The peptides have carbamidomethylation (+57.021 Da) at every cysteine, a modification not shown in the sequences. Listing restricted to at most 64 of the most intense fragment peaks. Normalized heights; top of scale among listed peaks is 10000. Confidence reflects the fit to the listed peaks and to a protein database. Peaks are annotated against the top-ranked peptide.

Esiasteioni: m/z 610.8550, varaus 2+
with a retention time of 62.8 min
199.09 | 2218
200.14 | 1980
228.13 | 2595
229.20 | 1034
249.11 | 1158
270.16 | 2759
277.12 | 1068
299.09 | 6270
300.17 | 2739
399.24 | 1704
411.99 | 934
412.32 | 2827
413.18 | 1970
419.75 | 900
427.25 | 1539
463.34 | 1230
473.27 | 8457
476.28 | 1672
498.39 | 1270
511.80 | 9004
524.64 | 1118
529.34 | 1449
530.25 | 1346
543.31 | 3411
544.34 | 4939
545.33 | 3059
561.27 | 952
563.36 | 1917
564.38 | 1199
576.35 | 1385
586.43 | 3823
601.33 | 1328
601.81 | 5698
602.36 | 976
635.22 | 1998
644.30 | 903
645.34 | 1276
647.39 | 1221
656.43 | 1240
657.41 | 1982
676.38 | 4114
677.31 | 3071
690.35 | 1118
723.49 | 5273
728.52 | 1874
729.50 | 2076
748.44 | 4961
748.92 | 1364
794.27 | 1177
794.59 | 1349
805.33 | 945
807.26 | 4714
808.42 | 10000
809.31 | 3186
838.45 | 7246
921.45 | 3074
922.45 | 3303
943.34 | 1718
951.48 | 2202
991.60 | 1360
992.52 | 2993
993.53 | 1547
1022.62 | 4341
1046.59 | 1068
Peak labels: 473.27: y4, 586.43: y5 +I, 723.49: y6 +H, 838.45: y7 +D, 419.75: y7++, 951.48: y8 +L, 476.28: y8++, 1022.62: y9 +A, 511.80: y9++, 199.09: b2 +VV, 270.16: b3 +A, 498.39: b5 +LD, 635.22: b6 +H, 748.44: b7 +I, 805.33: b8 +G, 1046.59: b10 +QI, 399.24: y3-NH3, 601.81: parent-H2O++
Proposed sequence: VVALDHIGQIR [0.99]
Modifications: none
Chemical formula: C54H93N17O15
Calculated mass: 1219.7037 Da
Share of listed intensity explained: 39%
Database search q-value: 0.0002
Protein match: Uncharacterized protein (AB1Y20_010594, A0AB34IRV4)
Residues whose order the peaks leave open: Q9-I10

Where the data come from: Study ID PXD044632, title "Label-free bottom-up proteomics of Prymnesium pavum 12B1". Sample organism: Prymnesium parvum. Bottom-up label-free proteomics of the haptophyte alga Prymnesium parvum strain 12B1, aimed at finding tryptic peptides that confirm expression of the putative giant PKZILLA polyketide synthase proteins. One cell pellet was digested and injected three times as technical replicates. The sample: strain: 12B1; material: lyophilized cell pellet; extract: tryptic peptides (urea/SDS lysate). The proteins underwent trypsin digestion. Fragment spectra were generated by CID and measured on Orbitrap Fusion. Fragment masses are of low resolution, good to about 0.5 m/z.